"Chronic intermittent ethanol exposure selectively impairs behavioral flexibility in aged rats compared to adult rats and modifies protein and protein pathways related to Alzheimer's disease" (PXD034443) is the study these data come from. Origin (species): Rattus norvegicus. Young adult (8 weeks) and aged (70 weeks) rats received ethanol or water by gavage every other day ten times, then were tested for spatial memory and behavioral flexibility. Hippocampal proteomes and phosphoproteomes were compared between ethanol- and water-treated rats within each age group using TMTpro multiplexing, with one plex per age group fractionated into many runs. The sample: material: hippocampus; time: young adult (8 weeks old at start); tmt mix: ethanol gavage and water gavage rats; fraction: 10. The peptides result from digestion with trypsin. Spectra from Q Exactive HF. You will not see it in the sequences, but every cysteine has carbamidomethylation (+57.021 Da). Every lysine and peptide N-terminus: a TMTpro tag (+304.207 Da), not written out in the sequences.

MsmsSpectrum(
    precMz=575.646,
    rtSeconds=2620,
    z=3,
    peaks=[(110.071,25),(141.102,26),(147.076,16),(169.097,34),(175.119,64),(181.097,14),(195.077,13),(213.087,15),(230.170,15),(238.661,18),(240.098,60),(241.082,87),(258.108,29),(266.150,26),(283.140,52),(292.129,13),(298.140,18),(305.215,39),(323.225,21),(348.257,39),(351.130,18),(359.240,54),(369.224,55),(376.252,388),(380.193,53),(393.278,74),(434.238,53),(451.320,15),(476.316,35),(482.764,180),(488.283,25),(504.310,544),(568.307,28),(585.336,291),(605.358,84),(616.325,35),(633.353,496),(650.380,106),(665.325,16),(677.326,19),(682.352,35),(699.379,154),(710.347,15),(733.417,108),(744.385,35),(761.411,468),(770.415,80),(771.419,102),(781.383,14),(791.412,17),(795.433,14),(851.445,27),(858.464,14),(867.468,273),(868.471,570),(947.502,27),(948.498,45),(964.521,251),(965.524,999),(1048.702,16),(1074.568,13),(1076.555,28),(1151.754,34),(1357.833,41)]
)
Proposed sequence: AQEQPPANPEALR
Reliability: 0.99
Mods: only the fixed ones | Formula: C68[13C]7H122N20[15N]2O24 | Calculated mass: 1723.9178 Da | Intensity explained: 63% | Protein's organism: Rattus norvegicus
Explained peaks: 141.102 = int PA-28; 169.097 = int PA; 175.119 = y1; 240.098 = int QE-18; 258.108 = int QE; 266.150 = int PPA; 283.140 = int PAN; 298.140 = int PEA; 305.215 = whole tag; 348.257 = a1; 359.240 = y3; 376.252 = b1; 380.193 = int PPAN; 434.238 = y8^2; 476.316 = a2; 482.764 = y9^2; 488.283 = y4; 504.310 = b2; 568.307 = y5-17; 585.336 = y5; 605.358 = a3; 616.325 = b3-17; 633.353 = b3; 682.352 = y6-17; 699.379 = y6; 733.417 = a4; 744.385 = b4-17; 761.411 = b4; 770.415 = y7; 858.464 = b5; 867.468 = y8; 947.502 = y9-17; 964.521 = y9; 1074.568 = y10-18